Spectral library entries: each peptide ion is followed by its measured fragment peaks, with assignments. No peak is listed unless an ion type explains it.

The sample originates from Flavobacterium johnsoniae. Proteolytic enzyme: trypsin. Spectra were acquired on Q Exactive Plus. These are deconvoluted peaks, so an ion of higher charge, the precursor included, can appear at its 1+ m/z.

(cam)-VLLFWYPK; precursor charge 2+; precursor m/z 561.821
#1 84.081,12 (imm(K-NH3))
#2 86.097,14 (imm(L/I))
#3 120.081,2 (imm(F))
#4 129.102,100 (a1)
#5 136.076,2 (imm(Y))
#6 147.113,5 (y1)
#7 159.092,12 (imm(W))
#8 226.156,5 (y2-H2O)
#9 242.186,62 (a2)
#10 244.166,34 (y2)
#11 261.160,4 (internal LF)
#12 270.181,18 (b2)
#13 306.160,3 (internal FW-CO)
#14 322.155,3 (internal WY-CO)
#15 334.154,6 (internal FW)
#16 350.149,2 (internal WY)
#17 383.265,4 (b3)
#18 407.229,15 (y3)
#19 447.239,19 (internal LFW)
#20 593.309,5 (y4)
#21 610.302,5 (internal LFWY)
#22 740.374,13 (y5)
#23 853.461,38 (y6)
#24 966.537,9 (y7)
Probability: 85%

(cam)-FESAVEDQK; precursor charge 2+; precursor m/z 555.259
#1 84.081,6 (imm(K-NH3))
#2 102.055,4 (imm(E))
#3 120.081,11 (imm(F))
#4 129.102,11 (y1-H2O)
#5 147.113,10 (y1)
#6 159.076,4 (internal SA)
#7 177.102,100 (a1)
#8 216.098,3 (internal DQ-CO)
#9 244.093,4 (internal DQ)
#10 257.160,7 (y2-H2O)
#11 258.144,15 (y2-NH3)
#12 275.171,16 (y2)
#13 306.144,39 (a2)
#14 334.139,13 (b2)
#15 390.197,10 (y3)
#16 474.196,5 (b4-H2O)
#17 519.240,13 (y4)
#18 618.310,11 (y5)
#19 689.347,9 (y6)
#20 776.377,58 (y7)
#21 887.411,5 (y8-H2O)
#22 905.419,15 (y8)
Probability: 85%